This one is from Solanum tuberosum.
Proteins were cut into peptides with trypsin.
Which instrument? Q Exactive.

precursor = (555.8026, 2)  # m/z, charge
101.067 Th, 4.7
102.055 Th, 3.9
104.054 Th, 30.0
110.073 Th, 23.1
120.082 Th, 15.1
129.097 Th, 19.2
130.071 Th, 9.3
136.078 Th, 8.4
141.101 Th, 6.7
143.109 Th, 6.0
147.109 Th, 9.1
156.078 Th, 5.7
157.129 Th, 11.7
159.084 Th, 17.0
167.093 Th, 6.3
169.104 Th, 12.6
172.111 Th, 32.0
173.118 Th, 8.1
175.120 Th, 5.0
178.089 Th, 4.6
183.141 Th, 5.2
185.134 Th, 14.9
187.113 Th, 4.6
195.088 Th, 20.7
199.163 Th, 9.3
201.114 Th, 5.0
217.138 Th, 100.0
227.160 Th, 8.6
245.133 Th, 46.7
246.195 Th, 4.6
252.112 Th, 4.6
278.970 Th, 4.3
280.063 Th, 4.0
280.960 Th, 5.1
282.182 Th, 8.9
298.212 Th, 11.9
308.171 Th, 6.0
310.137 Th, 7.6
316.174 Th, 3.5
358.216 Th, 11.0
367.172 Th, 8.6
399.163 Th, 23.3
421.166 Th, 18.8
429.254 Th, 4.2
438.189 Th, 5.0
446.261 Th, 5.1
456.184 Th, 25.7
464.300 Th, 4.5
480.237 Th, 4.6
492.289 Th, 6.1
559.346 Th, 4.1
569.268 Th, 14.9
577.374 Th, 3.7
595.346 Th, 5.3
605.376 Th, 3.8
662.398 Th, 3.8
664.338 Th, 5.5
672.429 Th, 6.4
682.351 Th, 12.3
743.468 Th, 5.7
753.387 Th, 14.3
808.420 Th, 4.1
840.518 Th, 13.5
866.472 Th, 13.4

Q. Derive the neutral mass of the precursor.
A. With 1.00728 as the proton mass, (m/z − 1.00728) × 2 = 1109.591 Da.

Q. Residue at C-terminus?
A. Alanine, A.

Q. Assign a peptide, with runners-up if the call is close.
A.
1) MLLALIGHGDA (prob. 0.99)

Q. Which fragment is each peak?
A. 104.054 -> imm M | 110.073 -> imm H | 167.093 -> internal GH-CO | 195.088 -> internal GH | 217.138 -> a2 | 245.133 -> b2 | 252.112 -> internal GHG | 298.212 -> internal LLA | 308.171 -> internal IGH | 358.216 -> b3 | 399.163 -> y4 | 429.254 -> b4 | 456.184 -> y5 | 569.268 -> y6 | 664.338 -> y7-H2O | 682.351 -> y7 | 753.387 -> y8 | 866.472 -> y9

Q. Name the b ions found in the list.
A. b2, b3 and b4.

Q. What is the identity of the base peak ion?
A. mz=217.138; ion=a2; description=the first 2 residues (ML), charge 1+, minus CO

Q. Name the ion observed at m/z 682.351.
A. Peak at m/z 682.351, assigned y7: the last 7 residues (LIGHGDA), charge 1+.